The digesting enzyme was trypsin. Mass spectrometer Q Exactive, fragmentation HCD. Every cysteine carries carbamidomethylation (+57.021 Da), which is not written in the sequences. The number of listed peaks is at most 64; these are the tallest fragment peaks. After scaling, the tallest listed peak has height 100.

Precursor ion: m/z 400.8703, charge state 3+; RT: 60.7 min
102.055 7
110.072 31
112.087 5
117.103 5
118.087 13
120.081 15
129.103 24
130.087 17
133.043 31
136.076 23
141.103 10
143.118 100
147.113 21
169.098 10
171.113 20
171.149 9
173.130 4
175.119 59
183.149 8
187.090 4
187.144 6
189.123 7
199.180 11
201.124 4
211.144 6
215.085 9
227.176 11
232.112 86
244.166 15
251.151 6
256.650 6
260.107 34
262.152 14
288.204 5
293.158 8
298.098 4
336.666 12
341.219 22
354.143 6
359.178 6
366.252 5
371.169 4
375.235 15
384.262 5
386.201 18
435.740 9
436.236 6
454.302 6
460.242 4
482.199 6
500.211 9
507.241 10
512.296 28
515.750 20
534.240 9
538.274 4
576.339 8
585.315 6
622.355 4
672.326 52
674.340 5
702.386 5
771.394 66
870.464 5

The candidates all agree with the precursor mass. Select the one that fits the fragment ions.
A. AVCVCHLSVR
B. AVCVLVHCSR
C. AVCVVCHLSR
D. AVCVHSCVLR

Choose C, AVCVVCHLSR.

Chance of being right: 99%
Fragment assignments: 110.072: H immonium | 112.087: R-NH3 immonium | 133.043: C(cam) immonium | 143.118: a2 | 171.113: b2 | 173.130: internal LS-CO | 175.119: y1 | 201.124: internal LS | 232.112: internal VC-CO | 251.151: internal HL | 256.650: y4++ | 260.107: internal VC | 262.152: y2 | 298.098: internal CH | 336.666: y5++ | 359.178: internal VCV | 375.235: y3 | 386.201: y6++ | 435.740: y7++ | 507.241: y8-NH3++ | 512.296: y4 | 515.750: y8++ | 672.326: y5 | 771.394: y6 | 870.464: y7